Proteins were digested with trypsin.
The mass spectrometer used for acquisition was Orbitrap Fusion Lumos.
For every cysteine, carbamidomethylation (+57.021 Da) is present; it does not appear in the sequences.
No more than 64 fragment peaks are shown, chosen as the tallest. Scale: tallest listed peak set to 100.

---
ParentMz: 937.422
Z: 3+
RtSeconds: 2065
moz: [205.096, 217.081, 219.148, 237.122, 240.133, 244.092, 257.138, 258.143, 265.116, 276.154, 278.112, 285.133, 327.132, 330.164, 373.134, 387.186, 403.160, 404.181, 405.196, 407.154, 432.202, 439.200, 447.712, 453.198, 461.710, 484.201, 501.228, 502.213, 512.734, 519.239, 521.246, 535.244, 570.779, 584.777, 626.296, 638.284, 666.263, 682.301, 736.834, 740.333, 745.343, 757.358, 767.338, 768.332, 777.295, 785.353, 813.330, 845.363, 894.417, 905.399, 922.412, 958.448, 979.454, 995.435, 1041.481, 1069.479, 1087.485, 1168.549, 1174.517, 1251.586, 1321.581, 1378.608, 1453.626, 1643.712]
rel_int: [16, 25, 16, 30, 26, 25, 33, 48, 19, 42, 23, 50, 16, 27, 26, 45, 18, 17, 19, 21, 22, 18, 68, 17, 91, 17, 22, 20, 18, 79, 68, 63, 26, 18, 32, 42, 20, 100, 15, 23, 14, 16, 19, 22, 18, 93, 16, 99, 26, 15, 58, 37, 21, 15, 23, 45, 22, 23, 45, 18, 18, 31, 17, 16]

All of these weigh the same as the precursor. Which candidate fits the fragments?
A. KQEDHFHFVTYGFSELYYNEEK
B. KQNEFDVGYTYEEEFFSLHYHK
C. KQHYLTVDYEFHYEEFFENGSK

Choose A, KQEDHFHFVTYGFSELYYNEEK.

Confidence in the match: 99%
Fragment annotation: internal-GF (205.096), internal-SE (217.081), internal-TY-CO (237.122), b2-NH3 (240.133), internal-NE (244.092), internal-HF-CO (257.138), y2-H2O (258.143), internal-TY (265.116), y2 (276.154), internal-YN (278.112), internal-HF (285.133), internal-YY (327.132), internal-SEL (330.164), internal-QED (373.134), y3-H2O (387.186), y3 (405.196), internal-YNE (407.154), internal-FHF (432.202), b7-NH3++ (453.198), b7++ (461.710), b4-NH3 (484.201), b4 (501.228), y4-NH3 (502.213), y4 (519.239), b8++ (535.244), b9++ (584.777), b10-H2O++ (626.296), b5 (638.284), y5 (682.301), b12-NH3++ (736.834), b12++ (745.343), a6 (757.358), b6-H2O (767.338), b6-NH3 (768.332), b6 (785.353), y6 (845.363), a7 (894.417), b7 (922.412), y7 (958.448), a8 (1041.481), b8 (1069.479), y8 (1087.485), b9 (1168.549), y9 (1174.517), b10-H2O (1251.586), y10 (1321.581), y11 (1378.608)